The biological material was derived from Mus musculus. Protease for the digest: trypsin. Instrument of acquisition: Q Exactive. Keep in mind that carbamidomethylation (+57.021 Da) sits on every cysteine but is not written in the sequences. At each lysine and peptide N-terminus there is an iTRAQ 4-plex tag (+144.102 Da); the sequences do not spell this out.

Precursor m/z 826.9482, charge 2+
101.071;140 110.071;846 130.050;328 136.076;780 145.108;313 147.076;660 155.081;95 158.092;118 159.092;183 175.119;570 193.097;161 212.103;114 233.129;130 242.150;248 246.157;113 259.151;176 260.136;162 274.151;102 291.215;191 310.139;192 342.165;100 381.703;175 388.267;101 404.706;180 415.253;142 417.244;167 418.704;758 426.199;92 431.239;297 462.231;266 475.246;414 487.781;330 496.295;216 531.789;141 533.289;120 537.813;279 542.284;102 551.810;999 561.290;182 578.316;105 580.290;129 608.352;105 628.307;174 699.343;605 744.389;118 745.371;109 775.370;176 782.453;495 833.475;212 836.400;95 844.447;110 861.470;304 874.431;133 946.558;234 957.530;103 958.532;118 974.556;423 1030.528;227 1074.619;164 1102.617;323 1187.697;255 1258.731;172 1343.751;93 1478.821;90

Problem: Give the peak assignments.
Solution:
147.076 y1 +Q
310.139 y2 +Y
259.151 b1 +N
415.253 b2 +R
578.316 b3 +Y
861.470 b6 +PSV
431.239 b6^2
974.556 b7 +L
487.781 b7^2
1102.617 b8 +Q
551.810 b8^2
608.352 b9^2 +L
1343.751 b11 +AG
130.050 y1-NH3
561.290 b3-NH3
744.389 b5-H2O
745.371 b5-NH3
844.447 b6-NH3
957.530 b7-NH3
833.475 a6
946.558 a7
1074.619 a8
242.150 LAG internal
101.071 imm. Q
136.076 imm. Y
145.108 intact tag
958.532 b7-NH3 isotope

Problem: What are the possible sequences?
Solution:
1. NRYPSVLQLAGYQ (0.99)

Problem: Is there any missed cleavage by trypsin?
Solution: 1, after R2.

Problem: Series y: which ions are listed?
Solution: y1 and y2.